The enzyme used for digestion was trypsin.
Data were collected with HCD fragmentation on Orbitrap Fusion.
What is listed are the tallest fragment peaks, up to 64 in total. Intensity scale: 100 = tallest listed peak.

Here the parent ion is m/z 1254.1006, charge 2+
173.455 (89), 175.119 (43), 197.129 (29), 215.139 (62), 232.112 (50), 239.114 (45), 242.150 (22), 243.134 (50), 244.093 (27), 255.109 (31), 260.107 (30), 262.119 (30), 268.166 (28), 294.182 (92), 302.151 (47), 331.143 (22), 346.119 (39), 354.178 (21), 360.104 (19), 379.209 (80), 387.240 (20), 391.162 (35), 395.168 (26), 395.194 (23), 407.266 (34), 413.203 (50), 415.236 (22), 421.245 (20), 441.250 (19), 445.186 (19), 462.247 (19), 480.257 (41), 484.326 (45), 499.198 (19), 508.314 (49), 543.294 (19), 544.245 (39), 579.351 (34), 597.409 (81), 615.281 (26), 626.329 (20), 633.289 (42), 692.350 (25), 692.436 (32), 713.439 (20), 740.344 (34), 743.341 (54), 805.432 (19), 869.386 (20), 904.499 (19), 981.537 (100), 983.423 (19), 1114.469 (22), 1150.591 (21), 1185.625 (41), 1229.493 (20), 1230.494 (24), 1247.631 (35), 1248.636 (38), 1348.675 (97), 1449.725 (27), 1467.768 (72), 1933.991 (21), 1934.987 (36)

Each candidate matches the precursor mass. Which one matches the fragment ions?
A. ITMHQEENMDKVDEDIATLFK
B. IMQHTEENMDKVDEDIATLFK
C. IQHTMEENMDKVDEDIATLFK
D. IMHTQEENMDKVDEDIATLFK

C

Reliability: very strong, 99%
Assignments: y2 294.182 | y3 407.266 | y4 508.314 | y5 579.351 | y6 692.436 | y10 1150.591 | b2 242.150 | b3 379.209 | b4 480.257 | b6 740.344 | b7 869.386 | b8 983.423 | b9 1114.469 | b10 1229.493 | b4-18 462.247 | int DED 360.104 | int HTME 499.198 | b10 isotope 1230.494